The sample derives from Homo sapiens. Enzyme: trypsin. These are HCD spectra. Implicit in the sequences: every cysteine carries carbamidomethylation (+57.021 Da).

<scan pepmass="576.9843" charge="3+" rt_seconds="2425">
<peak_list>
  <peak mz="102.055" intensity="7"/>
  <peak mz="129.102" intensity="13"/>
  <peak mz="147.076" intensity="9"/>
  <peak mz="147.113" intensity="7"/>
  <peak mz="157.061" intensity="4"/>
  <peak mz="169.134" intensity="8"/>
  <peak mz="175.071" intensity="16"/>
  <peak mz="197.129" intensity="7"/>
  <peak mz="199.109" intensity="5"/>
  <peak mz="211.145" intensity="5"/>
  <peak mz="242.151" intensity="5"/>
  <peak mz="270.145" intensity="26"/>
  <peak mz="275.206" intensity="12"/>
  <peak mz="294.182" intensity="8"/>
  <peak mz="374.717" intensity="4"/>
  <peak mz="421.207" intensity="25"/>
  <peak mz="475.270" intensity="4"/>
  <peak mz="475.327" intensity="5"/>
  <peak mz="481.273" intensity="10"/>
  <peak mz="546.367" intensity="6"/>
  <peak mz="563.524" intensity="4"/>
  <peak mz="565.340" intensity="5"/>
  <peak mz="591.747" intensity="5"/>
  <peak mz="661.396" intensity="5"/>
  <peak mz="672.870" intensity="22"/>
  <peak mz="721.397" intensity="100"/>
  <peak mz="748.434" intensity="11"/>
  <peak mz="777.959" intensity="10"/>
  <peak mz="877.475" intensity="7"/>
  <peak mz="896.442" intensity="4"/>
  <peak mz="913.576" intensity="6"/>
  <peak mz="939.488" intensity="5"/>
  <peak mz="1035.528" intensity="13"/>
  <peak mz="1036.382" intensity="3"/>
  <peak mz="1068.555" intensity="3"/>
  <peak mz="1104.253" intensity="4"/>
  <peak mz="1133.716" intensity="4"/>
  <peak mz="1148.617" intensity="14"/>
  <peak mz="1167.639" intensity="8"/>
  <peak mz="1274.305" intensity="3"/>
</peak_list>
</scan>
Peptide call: SSLPPVLGTESDATVKK - firm, 99%
Modified residues: none | Formula: C75H129N19O27 | Calculated monoisotopic mass: 1727.9305 Da | Cleavages seen: 12 of 16 | Protein match: Myosin light chain kinase, smooth muscle (MYLK, Q15746) | Observed mass: 1727.931 Da
Fragment ions:
- 147.113: y1 +K
- 275.206: y2 +K
- 475.327: y4 +TV
- 546.367: y5 +A
- 661.396: y6 +D
- 748.434: y7 +S
- 374.717: y7^2
- 877.475: y8 +E
- 1035.528: y10 +GT
- 1148.617: y11 +L
- 672.870: y13^2 +PV
- 721.397: y14^2 +P
- 175.071: b2 +SS
- 1068.555: b11
- 129.102: y1-18
- 157.061: b2-18
- 270.145: b3-18
- 147.076: a2
- 169.134: internal-PV-28
- 197.129: internal-PV
- 211.145: internal-LP
- 294.182: internal-PPV
- 102.055: imm E